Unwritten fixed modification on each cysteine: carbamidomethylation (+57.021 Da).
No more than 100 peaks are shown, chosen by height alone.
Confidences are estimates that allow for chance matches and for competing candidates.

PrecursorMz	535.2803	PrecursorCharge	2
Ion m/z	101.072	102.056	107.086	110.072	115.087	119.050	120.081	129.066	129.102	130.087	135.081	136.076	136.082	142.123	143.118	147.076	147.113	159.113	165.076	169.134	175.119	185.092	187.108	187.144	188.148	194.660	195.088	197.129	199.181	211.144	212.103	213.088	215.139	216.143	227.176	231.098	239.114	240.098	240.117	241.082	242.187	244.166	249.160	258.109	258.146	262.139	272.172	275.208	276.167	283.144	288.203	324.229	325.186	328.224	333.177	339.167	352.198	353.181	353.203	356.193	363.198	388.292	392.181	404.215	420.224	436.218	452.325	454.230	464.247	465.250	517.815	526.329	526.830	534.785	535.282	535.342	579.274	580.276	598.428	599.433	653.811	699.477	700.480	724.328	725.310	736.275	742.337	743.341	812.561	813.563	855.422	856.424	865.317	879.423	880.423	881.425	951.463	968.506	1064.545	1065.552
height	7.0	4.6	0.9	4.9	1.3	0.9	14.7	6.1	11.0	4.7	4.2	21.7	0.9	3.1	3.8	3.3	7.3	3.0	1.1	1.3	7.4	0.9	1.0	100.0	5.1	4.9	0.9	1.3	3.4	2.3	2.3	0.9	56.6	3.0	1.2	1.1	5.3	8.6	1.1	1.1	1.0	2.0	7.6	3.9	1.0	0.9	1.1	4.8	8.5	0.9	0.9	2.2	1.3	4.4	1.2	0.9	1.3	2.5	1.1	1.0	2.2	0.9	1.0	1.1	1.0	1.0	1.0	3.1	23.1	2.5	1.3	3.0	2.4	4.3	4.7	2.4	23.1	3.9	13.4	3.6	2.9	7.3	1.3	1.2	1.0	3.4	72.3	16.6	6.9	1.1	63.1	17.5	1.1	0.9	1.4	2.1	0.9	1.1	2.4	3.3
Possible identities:
1. TLLYDTSTR [99%]
Mods: none
Precursor error: +0.8 ppm
Matched intensity: 67%
Neutral mass: 1068.546 Da
Stretches of unproven order: none
Peak assignments:
136.076 Imm-Y
175.119 y1
187.144 a2
188.148 a2 M+1
197.129 b2-H2O
199.181 internal LL-CO
215.139 b2
216.143 b2 M+1
227.176 internal LL
276.167 y2
328.224 b3
363.198 y3
392.181 internal LYD
464.247 y4
465.250 y4 M+1
535.282 precursor^2
579.274 y5
580.276 y5 M+1
724.328 y6-H2O
725.310 y6-NH3
742.337 y6
743.341 y6 M+1
855.422 y7
856.424 y7 M+1
968.506 y8

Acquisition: The analysed material came from Homo sapiens. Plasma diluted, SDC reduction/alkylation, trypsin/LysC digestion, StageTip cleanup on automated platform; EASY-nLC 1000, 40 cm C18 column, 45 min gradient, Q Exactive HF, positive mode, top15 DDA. Fragmentation used: HCD.